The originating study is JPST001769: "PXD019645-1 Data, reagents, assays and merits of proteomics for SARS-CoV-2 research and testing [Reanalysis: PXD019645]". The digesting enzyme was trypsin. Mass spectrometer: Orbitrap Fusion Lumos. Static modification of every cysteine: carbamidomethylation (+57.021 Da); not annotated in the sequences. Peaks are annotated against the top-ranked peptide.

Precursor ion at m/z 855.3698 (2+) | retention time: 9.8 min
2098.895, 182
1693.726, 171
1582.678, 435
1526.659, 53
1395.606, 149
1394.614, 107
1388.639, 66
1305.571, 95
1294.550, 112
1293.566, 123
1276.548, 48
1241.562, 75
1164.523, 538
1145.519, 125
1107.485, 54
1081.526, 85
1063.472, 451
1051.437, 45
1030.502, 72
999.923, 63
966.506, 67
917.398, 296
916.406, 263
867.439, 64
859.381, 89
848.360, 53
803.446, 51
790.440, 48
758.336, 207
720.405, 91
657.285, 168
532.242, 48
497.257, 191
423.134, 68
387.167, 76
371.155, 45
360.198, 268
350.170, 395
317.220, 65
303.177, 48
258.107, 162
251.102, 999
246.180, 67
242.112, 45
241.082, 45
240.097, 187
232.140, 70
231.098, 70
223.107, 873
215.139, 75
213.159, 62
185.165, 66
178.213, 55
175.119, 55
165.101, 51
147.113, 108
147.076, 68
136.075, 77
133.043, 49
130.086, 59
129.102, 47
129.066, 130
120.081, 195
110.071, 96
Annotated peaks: 120.081 immonium F, 129.102 y1-H2O, 130.086 y1-NH3, 133.043 immonium C(cam), 136.075 immonium Y, 147.113 y1, 240.097 b2-H2O, 241.082 b2-NH3, 246.180 y2, 258.107 b2, 317.220 y3, 387.167 b3-H2O, 720.405 y6, 803.446 y7-CH4SO, 867.439 y7, 966.506 y8-CH4SO, 1030.502 y8, 1081.526 y9-CH4SO, 1145.519 y9, 1241.562 y10-CH4SO, 1305.571 y10
Ranked matches: {"EQFCDYM[Oxidation]FQQAVK": "99%"}
Modified residues: oxidation on M7 | Mass error: +1.5 ppm | Cleavages seen: 9 of 12 | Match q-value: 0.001 | Measured neutral mass: 1708.725 Da | Residues whose order the peaks leave open: E1-Q2, F8-Q10